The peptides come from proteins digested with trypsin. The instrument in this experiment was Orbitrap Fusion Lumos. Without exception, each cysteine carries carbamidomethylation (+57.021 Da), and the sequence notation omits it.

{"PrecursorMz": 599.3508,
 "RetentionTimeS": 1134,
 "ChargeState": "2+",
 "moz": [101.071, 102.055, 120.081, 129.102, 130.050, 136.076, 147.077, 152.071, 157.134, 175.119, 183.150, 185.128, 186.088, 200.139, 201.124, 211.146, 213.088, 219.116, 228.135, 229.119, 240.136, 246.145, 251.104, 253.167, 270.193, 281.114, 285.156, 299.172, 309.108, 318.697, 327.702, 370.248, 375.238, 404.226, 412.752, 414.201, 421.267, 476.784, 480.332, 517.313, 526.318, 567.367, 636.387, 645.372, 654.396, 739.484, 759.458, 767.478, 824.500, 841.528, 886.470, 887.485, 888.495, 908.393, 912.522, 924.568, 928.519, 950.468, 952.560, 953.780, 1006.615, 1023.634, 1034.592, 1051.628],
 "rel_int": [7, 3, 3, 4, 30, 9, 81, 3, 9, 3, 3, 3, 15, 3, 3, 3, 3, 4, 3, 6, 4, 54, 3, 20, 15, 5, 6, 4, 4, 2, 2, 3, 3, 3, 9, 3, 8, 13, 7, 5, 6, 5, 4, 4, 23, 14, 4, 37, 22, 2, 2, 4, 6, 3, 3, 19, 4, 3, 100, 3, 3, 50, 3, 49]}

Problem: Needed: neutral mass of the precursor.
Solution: Applying (m/z − 1.00728) × 2 yields 1196.687 Da.

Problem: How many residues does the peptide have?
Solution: Residues: 11.

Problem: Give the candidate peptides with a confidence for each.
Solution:
  IRPISSIGQVQ (prob. 99%)

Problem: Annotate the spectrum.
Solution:
101.07	Imm-Q
130.05	y1-NH3
147.08	y1
183.15	internal PI-CO
186.09	internal GQ
201.12	internal IS
211.15	internal PI
228.14	y2-H2O
229.12	y2-NH3
246.15	y2
253.17	b2-NH3
270.19	b2
285.16	internal GQV
299.17	internal IGQ
318.70	b6-H2O++
327.70	b6++
375.24	b7-H2O++
412.75	b8++
414.20	y4-NH3
476.78	b9++
480.33	b4
517.31	b10-H2O++
526.32	b10++
567.37	b5
636.39	b6-H2O
654.40	b6
739.48	a7
767.48	b7
824.50	b8
924.57	a9
928.52	y9
952.56	b9
1023.63	a10
1051.63	b10

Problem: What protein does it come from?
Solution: Sperm acrosome-associated protein 9 (SPACA9, Q96E40), residues 40 to 50.

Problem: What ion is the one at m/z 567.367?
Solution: Ion b5 is the peak at m/z 567.367: the first 5 residues (IRPIS), charge 1+.

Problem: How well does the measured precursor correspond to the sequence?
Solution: The calculated m/z comes out at 599.3511, for an error of -0.6 ppm.

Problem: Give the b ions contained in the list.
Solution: b2, b4, b5, b6, b7, b8, b9 and b10.